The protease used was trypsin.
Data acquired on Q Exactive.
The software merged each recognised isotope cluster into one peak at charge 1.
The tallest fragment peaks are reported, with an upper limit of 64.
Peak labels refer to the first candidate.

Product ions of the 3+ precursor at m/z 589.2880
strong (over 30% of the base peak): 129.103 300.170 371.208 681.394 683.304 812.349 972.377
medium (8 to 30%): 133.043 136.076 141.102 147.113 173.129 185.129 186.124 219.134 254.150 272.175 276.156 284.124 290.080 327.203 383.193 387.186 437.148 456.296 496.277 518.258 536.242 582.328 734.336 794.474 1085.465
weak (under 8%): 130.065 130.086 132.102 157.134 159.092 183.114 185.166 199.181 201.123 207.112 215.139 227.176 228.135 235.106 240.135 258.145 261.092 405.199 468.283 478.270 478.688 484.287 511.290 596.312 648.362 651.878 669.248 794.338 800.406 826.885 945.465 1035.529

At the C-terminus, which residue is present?
Lysine, written K.

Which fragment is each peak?
147.113 -> y(1); 276.156 -> y(2); 405.199 -> y(3); 536.242 -> y(4); 683.304 -> y(5); 812.349 -> y(6); 972.377 -> y(7); 1085.465 -> y(8); 734.336 -> y(12)++; 826.885 -> y(14)++; 582.328 -> b(6); 681.394 -> b(7); 794.474 -> b(8); 129.103 -> y(1)-H2O; 130.086 -> y(1)-NH3; 258.145 -> y(2)-H2O; 387.186 -> y(3)-H2O; 794.338 -> y(6)-H2O; 141.102 -> b(3)-H2O++; 186.124 -> internal-GK; 261.092 -> internal-ME; 284.124 -> internal-PGE; 290.080 -> internal-C[Carbamidomethyl]E; 383.193 -> internal-PGEV; 437.148 -> internal-C[Carbamidomethyl]EF; 496.277 -> internal-PGEVI; 133.043 -> imm. C(cam)

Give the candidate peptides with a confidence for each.
#1 IGKPGEVIC[Carbamidomethyl]EFMEEK, 0.99

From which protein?
UspA domain-containing protein (NEMVEDRAFT_v1g246422, A7SNQ4), residues 99 to 113.

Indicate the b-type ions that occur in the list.
b6, b7 and b8.

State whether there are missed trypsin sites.
Count: 0.

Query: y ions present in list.
y1, y2, y3, y4, y5, y6, y7, y8, y12 and y14.